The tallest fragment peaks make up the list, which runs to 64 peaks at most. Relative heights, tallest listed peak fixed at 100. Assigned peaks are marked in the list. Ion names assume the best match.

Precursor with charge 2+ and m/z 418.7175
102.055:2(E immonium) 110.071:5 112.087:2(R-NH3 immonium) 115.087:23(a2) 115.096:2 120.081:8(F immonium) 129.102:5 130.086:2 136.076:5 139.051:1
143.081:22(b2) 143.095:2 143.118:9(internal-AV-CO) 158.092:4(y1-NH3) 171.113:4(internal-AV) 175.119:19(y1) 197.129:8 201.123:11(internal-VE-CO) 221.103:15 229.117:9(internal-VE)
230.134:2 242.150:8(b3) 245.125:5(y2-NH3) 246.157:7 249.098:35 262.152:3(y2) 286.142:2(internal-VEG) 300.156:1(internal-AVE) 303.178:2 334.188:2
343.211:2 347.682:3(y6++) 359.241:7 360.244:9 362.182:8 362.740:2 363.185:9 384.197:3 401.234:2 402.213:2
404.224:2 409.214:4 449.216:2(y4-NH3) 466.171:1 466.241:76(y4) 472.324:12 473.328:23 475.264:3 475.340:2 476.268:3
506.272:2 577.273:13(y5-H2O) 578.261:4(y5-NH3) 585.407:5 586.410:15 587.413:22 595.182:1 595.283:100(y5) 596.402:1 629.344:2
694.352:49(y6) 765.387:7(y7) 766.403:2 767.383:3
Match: AAVEGFSR (very high)
Calculated mass: 835.4188 Da
Precursor mass error: +1.9 ppm
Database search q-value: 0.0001
Organism: Akkermansia muciniphila
Neutral mass: 835.420 Da
Stretches of unproven order: G5-F6

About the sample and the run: Sample source (organism): Akkermansia muciniphila ATCC BAA-835. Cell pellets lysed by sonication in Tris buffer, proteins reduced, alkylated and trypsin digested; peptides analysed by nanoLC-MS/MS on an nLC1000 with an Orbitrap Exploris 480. Recorded for this sample: strain: MucT (ATCC BAA-835); material: cells; medium: basal medium; treatment: vehicle control; time: 21 h. Enzymatic digestion was performed using trypsin. How were the spectra acquired? On Orbitrap Exploris 480, using HCD.